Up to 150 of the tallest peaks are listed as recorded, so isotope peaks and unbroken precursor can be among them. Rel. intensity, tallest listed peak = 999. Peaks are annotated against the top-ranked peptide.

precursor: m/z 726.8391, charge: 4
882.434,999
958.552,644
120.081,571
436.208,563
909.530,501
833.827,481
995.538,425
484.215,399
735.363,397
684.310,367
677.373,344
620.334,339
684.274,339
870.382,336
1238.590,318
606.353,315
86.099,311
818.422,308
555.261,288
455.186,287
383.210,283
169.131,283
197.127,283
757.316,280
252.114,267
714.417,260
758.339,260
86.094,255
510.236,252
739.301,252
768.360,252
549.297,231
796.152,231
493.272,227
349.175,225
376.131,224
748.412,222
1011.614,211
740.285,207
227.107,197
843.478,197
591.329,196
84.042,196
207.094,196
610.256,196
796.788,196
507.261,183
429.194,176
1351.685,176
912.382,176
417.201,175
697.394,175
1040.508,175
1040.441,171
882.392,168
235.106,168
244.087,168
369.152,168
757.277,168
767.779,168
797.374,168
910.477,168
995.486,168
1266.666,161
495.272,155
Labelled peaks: 349.175 y3; 436.208 y4; 549.297 y5; 620.334 y6; 735.363 y7; 882.434 y8; 995.486 y9; 1238.590 y11; 1351.685 y12; 235.106 b2; 757.316 b6; 870.382 b7; 739.301 b6-H2O; 740.285 b6-NH3; 376.131 int(C(+57.02)SQ); 86.094 immonium L/I; 120.081 immonium F
What it could be:
1) SFC(+57.02)SQFLPEEQAEIDQLFDALSSDK (prob. 90%)
Modified residues: carbamidomethylation on C3
Calculated mass: 2903.3171 Da
Intensity explained: 32%
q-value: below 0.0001
From protein: MTOR-associated protein MEAK7 (MEAK7, Q6P9B6)
Residues whose order the peaks leave open: S1-F2, C3-F6, P8-E13, D15-Q16, S23-K25

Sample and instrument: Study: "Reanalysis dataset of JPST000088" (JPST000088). Taxon: Homo sapiens. Proteins were cut into peptides with trypsin. Data acquired on TripleTOF 5600.